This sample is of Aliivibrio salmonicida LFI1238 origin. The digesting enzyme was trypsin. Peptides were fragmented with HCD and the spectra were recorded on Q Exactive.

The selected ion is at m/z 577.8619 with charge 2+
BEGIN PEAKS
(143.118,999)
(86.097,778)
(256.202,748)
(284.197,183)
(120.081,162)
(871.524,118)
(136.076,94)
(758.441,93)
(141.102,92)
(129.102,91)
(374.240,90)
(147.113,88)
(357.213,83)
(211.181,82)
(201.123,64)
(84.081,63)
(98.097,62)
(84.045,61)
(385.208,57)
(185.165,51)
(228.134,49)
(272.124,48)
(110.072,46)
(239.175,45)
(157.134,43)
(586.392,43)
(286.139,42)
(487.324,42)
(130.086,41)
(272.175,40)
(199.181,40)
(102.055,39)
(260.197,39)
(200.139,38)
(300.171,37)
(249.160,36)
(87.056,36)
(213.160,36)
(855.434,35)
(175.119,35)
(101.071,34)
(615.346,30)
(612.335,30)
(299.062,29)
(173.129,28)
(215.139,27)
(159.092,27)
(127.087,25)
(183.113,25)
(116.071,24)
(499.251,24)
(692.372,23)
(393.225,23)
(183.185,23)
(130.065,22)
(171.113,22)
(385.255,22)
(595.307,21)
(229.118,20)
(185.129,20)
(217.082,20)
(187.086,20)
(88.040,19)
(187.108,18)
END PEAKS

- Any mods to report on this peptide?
  Yes, the peptide has carbamidomethylation on the N-terminus.

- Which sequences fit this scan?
    (cam)-LLIGDVINIK [probable, 90%]

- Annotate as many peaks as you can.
  143.118 a1, 86.097 imm. L/I, 256.202 a2, 284.197 b2, 871.524 y8, 758.441 y7, 129.102 y1-H2O, 374.240 y3, 147.113 y1, 357.213 y3-NH3, 84.081 imm. K-NH3, 385.208 IGDV internal, 185.165 VI-CO internal, 228.134 IN internal, 272.124 GDV internal, 586.392 y5, 286.139 IGD internal, 487.324 y4, 130.086 y1-NH3, 260.197 y2, 200.139 IN-CO internal, 87.056 imm. N, 213.160 VI internal, 171.113 b1, 88.040 imm. D